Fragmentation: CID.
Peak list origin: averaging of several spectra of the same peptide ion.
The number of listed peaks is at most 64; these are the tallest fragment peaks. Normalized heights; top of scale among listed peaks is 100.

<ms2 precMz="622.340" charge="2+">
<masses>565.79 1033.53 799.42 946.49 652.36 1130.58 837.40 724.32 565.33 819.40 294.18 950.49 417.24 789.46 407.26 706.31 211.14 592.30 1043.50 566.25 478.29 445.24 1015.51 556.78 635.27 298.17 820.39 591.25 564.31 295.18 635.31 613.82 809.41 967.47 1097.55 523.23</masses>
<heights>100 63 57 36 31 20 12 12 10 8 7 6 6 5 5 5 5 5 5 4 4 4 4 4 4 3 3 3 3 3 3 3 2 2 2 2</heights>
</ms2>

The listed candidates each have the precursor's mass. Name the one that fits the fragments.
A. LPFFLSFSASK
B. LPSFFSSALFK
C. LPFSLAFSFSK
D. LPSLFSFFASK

Best fit: B

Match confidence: firm
Peak assignments:
mz,ion
565.79,y10++
1033.53,y9+
799.42,y7+
946.49,y8+
652.36,y6+
1130.58,y10+
837.40,b8+
565.33,y5+
819.40,b8-H2O+
294.18,y2+
950.49,b9+
417.24,a4+
407.26,y3+
211.14,b2+
592.30,b5+
566.25,internal PSFFS
478.29,y4+
445.24,b4+
1015.51,y9-H2O+
556.78,y10-H2O++
298.17,b3+
820.39,b8-H2O+ isotope
564.31,a5+
295.18,y2+ isotope
613.82,p-NH3++
809.41,a8+
1097.55,b10+